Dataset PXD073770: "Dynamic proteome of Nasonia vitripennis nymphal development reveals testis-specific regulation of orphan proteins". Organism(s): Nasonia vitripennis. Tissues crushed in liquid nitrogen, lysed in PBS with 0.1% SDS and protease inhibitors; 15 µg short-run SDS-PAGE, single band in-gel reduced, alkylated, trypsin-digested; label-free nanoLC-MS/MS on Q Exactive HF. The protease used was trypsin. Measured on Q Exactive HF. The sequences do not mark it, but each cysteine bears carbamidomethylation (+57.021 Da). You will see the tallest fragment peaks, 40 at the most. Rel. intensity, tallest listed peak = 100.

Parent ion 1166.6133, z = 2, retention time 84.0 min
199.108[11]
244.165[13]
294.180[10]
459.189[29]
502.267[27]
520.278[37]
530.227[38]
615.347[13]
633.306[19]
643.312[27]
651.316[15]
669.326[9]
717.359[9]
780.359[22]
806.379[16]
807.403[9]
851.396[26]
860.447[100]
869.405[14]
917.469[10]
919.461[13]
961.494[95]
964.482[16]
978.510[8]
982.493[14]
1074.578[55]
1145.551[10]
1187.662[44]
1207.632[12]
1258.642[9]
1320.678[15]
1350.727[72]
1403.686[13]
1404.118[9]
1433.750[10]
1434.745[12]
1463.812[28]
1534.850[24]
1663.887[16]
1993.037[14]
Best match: EPLPTMEAIYLITPSNQSVTK
Confidence in the match: probable
Molecular formula: C104H170N24O34S; Intensity explained: 77%; Backbone bonds with an ion: 9 of 20; Protein's organism: Nasonia vitripennis; Precursor neutral mass: 2331.212 Da
Fragment assignments:
a2: 199.108
int. PTME: 459.189
b5-H2O: 520.278
int. PTMEA: 530.227
int. PTMEAI: 643.312
b6-H2O: 651.316
b6: 669.326
b7-H2O: 780.359
b8-H2O: 851.396
y8: 860.447
b8: 869.405
y9: 961.494
b9-H2O: 964.482
b9: 982.493
y10: 1074.578
b10: 1145.551
y11: 1187.662
b11: 1258.642
y12: 1350.727
y13: 1463.812
y14: 1534.850
y15: 1663.887
y18: 1993.037